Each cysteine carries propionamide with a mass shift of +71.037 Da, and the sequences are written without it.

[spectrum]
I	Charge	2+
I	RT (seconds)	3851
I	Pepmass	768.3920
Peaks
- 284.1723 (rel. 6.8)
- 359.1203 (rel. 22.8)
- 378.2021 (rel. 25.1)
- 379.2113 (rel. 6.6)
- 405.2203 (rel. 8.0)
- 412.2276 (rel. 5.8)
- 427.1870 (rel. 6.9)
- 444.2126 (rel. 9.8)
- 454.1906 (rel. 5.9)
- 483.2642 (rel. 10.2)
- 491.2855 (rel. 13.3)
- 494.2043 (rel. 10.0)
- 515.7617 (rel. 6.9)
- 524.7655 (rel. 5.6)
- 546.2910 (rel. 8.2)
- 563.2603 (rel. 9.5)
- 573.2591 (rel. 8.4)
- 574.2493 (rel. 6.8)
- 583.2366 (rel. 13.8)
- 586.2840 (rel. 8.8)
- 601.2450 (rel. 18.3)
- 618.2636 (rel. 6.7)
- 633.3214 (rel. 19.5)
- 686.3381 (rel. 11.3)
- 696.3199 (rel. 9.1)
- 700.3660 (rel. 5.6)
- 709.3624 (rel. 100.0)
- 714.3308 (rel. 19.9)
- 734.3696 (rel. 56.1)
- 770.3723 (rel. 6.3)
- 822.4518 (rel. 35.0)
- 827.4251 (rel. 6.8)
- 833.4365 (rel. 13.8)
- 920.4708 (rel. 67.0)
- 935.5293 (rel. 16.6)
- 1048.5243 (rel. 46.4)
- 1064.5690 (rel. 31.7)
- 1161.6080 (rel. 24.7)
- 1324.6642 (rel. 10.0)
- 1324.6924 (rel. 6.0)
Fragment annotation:
mz,ion
284.1723,y2
359.1203,b4
412.2276,y3
454.1906,b5-H2O
483.2642,y4
563.2603,PEAQH internal
583.2366,b6-H2O
601.2450,b6
686.3381,b13-H2O(2+)
696.3199,b7-H2O
709.3624,y6
714.3308,b7
822.4518,y7
827.4251,b8
935.5293,y8
1064.5690,y9
Possible peptides:
- GADDIELLPEAQHK - 0.99
Modifications: none | Molecular formula: C66H106N18O24 | Precursor error: +4.4 ppm | Explained intensity: 46% | Backbone bonds with an ion: 8 of 13 | Protein match: C-1-tetrahydrofolate synthase, cytoplasmic (MTHFD1, P11586) | Species: Homo sapiens

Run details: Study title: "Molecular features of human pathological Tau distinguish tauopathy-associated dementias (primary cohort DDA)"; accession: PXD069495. The sample was sourced from Homo sapiens. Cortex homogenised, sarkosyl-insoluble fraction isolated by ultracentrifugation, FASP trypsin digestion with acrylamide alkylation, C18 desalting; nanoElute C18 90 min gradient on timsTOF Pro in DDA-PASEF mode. The sample: material: cerebral cortex; clinical group: Alzheimer disease; extract: sarkosyl-insoluble fraction. Proteins were subjected to digestion with trypsin. Tandem mass spectra were obtained on timsTOF Pro.